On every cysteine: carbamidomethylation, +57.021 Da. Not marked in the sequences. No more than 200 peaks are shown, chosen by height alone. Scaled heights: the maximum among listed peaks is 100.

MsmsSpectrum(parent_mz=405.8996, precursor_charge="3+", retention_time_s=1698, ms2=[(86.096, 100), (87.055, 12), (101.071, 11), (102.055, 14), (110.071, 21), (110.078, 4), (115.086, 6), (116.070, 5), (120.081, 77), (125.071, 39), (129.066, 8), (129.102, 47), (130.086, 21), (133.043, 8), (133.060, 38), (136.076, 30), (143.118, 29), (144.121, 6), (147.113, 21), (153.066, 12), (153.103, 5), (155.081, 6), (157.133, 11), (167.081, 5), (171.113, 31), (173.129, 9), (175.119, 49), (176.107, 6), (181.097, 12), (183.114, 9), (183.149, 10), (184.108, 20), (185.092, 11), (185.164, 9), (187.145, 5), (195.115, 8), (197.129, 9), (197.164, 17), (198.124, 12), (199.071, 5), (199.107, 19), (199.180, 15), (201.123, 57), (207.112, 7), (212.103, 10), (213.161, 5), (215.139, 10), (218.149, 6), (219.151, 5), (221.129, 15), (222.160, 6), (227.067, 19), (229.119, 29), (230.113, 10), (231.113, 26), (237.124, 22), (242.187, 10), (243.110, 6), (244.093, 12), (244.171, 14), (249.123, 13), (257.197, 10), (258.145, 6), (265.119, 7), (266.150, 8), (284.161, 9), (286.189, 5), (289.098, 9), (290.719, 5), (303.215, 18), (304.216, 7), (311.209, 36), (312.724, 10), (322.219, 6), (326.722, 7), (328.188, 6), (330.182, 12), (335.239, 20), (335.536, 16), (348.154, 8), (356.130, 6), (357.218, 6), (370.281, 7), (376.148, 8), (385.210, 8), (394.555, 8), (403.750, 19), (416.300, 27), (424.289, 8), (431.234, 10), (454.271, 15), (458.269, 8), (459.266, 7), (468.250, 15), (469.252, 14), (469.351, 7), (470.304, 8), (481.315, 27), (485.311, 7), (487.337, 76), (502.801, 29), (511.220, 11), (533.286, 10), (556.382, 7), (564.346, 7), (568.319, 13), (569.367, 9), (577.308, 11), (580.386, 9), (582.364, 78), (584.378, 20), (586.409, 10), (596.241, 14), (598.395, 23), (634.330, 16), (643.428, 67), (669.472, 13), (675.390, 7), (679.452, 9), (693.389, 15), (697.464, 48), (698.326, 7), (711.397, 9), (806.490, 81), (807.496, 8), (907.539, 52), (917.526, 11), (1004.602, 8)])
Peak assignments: 175.119 y1 +R | 303.215 y2 +K | 416.300 y3 +L | 487.337 y4 +A | 244.171 y4^2 | 586.409 y5 +V | 643.428 y6 +G | 322.219 y6^2 | 806.490 y7 +Y | 403.750 y7^2 | 907.539 y8 +T | 454.271 y8^2 | 1004.602 y9 +P | 502.801 y9^2 | 335.536 y9^3 | 212.103 b2 +NP | 286.189 y2-NH3 | 470.304 y4-NH3 | 87.055 a1 | 184.108 a2 | 86.096 Imm-L/I | 136.076 Imm-Y | 304.216 y2 M+1 | 807.496 y7 M+1
Assignment: NPPTYGVALKR (confident)
Modified residues: none | Chemical formula: C55H90N16O15 | Calculated monoisotopic mass: 1214.6772 Da | Intensity explained: 32% | Source protein: Transmembrane protein (TGME49_232000, A0A125YJJ8) | Residues: 513-523 | Organism: Toxoplasma gondii

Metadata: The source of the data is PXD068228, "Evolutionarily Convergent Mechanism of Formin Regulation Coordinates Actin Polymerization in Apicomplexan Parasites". The sample was obtained from Toxoplasma gondii ME49. Conditions of this sample: strain: ME49; extract: in-gel tryptic digest. The sample was digested using trypsin. The data come from Orbitrap Eclipse.